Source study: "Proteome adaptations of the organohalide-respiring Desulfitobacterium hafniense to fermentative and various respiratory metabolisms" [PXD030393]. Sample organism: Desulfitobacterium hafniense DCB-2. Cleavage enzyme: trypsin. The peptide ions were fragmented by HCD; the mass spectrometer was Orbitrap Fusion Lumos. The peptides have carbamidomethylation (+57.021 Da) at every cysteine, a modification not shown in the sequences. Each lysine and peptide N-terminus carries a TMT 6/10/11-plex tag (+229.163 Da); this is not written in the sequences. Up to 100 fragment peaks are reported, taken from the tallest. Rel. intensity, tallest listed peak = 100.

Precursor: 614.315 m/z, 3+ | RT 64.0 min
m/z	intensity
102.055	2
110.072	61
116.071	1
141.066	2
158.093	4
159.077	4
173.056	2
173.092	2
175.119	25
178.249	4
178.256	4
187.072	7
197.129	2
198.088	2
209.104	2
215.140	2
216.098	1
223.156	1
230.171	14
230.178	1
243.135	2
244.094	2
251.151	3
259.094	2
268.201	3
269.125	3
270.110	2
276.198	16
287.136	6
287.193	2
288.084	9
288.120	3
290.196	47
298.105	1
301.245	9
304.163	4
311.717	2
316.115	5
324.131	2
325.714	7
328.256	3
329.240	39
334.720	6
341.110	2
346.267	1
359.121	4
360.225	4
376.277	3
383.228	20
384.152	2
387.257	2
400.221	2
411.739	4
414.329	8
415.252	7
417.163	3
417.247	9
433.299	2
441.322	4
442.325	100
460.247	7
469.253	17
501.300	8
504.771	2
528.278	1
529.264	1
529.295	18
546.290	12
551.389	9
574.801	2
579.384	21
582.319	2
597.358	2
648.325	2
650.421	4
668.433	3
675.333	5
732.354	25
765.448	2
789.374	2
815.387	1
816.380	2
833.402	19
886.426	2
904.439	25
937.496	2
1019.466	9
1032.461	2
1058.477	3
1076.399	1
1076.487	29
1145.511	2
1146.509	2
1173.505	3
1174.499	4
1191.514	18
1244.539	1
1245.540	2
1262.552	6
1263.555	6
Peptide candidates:
1. VLHAN[Deamidated]GDATGEEIER - very strong, 99%
Calculated monoisotopic mass: 1839.9166 Da; Protein match: L-aspartate oxidase (Dhaf_0157, B8FZE2); Neutral mass: 1839.923 Da
Labelled peaks: 102.055 is imm. E, 110.072 is imm. H, 141.066 is internal TG-H2O, 158.093 is y1-NH3, 159.077 is internal TG, 173.056 is internal N[Deamidated]G, 173.092 is internal AT, 175.119 is y1, 187.072 is internal AN[Deamidated], 209.104 is internal HA, 215.140 is internal EI-CO, 223.156 is internal LH-CO, 230.171 is whole tag, 243.135 is internal EI, 244.094 is internal AN[Deamidated]G, 251.151 is internal LH, 259.094 is internal EE, 270.110 is internal DAT-H2O, 287.136 is y2-NH3, 288.084 is internal N[Deamidated]GD, 288.120 is internal DAT, 290.196 is b3^2, 298.105 is internal GEE-H2O, 301.245 is a1, 304.163 is y2, 316.115 is internal GEE, 324.131 is internal HAN[Deamidated], 325.714 is b4^2, 329.240 is b1, 359.121 is internal AN[Deamidated]GD, 383.228 is b5^2, 400.221 is y3-NH3, 411.739 is b6^2, 414.329 is a2, 417.163 is internal TGEE, 417.247 is y3, 442.325 is b2, 460.247 is b7-H2O^2, 469.253 is b7^2, 504.771 is b8^2, 528.278 is y4-H2O, 529.264 is y4-NH3, 546.290 is y4, 551.389 is a3, 574.801 is b10-H2O^2, 579.384 is b3, 648.325 is b11^2, 650.421 is b4, 675.333 is y5, 732.354 is y6, 765.448 is b5, 815.387 is y7-H2O, 816.380 is y7-NH3, 833.402 is y7, 886.426 is y8-H2O, 904.439 is y8, 937.496 is b7, 1019.466 is y9, 1058.477 is y10-H2O, 1076.487 is y10, 1173.505 is y11-H2O, 1174.499 is y11-NH3, 1191.514 is y11, 1244.539 is y12-H2O, 1245.540 is y12-H2O iso1, 1262.552 is y12, 1263.555 is y12 iso1